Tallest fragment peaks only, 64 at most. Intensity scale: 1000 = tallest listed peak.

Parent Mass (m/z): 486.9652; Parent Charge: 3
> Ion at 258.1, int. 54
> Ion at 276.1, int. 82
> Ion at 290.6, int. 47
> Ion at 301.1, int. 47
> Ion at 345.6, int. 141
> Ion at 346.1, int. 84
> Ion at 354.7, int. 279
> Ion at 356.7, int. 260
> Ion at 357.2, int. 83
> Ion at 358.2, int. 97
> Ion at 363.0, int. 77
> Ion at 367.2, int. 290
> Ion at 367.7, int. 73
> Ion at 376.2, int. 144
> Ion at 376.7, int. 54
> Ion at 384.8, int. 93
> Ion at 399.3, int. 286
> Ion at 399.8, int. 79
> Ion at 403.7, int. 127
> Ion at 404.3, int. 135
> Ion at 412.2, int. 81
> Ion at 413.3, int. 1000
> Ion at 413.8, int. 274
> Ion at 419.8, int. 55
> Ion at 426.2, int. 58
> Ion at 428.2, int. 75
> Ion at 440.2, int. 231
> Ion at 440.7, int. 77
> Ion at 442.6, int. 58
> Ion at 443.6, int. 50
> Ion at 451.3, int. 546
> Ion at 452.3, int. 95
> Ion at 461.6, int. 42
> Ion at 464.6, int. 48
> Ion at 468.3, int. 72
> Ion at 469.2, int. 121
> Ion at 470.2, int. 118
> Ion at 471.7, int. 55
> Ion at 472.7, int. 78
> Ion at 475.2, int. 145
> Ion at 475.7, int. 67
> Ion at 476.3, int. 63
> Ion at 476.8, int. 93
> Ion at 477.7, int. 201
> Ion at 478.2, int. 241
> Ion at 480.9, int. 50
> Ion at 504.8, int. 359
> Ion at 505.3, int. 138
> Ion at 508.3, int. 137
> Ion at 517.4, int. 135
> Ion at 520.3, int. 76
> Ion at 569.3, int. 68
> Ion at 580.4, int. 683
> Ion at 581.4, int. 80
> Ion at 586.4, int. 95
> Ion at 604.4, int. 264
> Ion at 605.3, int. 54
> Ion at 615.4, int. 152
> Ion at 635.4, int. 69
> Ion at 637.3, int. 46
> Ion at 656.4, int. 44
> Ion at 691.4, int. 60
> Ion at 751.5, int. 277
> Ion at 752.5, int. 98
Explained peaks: {"y3++": 354.7, "b1+": 404.3, "b5++": 440.2, "y1+": 451.3, "y1+ 13C": 452.3, "y5++": 471.7, "b6++": 504.8, "b2+": 517.4, "y2+": 580.4, "y2+ 13C": 581.4, "b3-H2O+": 586.4, "b3+": 604.4, "b3+ 13C": 605.3, "y3-NH3+": 691.4, "b4+": 751.5, "b4+ 13C": 752.5}
Candidate peptides:
1) (tmtpro)-VISFQEK(tmtpro) (99%)
Molecular formula: C55[13C]14H113N11[15N]4O18 | Share of listed intensity explained: 37% | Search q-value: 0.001 | Protein: 5-methyltetrahydropteroyltriglutamate--homocysteine methyltransferase (metE, A0A291QLD3) | Position in protein: 483-489 | Precursor neutral mass: 1457.874 Da | Cleavage: one end was not made by the enzyme | Order not shown by the fragments: none

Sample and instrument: Sample origin: Streptomyces formicae. Conditions of this sample: material: whole-cell biomass; medium: SFM agar; time: 5 days growth. Cleavage enzyme: trypsin. Spectra were acquired by CID fragmentation; the instrument was Orbitrap Eclipse. Expect fragment mass errors of up to 0.5 m/z.